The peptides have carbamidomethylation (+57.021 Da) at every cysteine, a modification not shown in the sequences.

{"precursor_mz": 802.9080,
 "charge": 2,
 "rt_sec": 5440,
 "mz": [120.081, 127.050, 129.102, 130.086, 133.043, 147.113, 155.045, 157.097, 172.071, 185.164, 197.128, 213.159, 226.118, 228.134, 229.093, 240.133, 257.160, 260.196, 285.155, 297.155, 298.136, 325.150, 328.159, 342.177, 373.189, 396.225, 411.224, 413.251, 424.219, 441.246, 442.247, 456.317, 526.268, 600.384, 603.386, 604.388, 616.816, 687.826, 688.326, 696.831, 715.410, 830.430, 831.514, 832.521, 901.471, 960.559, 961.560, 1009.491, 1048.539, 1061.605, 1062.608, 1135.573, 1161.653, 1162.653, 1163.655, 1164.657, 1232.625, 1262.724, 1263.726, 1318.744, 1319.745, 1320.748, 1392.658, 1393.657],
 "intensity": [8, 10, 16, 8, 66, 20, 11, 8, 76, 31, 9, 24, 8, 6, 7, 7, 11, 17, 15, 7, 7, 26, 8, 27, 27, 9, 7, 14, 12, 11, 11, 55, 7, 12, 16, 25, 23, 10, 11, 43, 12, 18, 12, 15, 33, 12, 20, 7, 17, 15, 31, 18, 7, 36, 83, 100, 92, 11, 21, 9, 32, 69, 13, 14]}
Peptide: IVCPSFADDAAGLLR [0.99]
PTMs: only the fixed ones
Formula: C70H113N19O22S
Calculated monoisotopic mass: 1603.8028 Da
Matched intensity: 33%
Neutral mass: 1603.801 Da
Peak identities: 120.081 -> immonium F, 133.043 -> immonium C(cam), 185.164 -> a2, 213.159 -> b2, 373.189 -> b3, 600.384 -> y6, 616.816 -> y12^2, 687.826 -> y13-H2O^2, 688.326 -> y13-H2O^2 isotope, 696.831 -> y13^2, 715.410 -> y7, 830.430 -> y8, 901.471 -> y9, 1048.539 -> y10, 1135.573 -> y11, 1232.625 -> y12, 1392.658 -> y13, 1393.657 -> y13 isotope
Likely interfering peptide: GNIGVTTENIFPVIK, charge 2, m/z 801.45; its peaks: 147.113 -> y1, 172.071 -> b2, 260.196 -> y2, 285.155 -> b3, 342.177 -> b4, 441.246 -> b5, 456.317 -> y4, 603.386 -> y5, 1161.653 -> y10

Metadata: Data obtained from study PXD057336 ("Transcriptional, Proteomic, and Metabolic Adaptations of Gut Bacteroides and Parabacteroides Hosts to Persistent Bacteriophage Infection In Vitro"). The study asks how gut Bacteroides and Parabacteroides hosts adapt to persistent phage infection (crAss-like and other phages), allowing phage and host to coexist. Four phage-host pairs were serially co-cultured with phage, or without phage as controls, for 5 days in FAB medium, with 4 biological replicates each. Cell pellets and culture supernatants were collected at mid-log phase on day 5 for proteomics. Proteins were proteolysed with trypsin. Spectra from Orbitrap Exploris 480, fragmentation method HCD.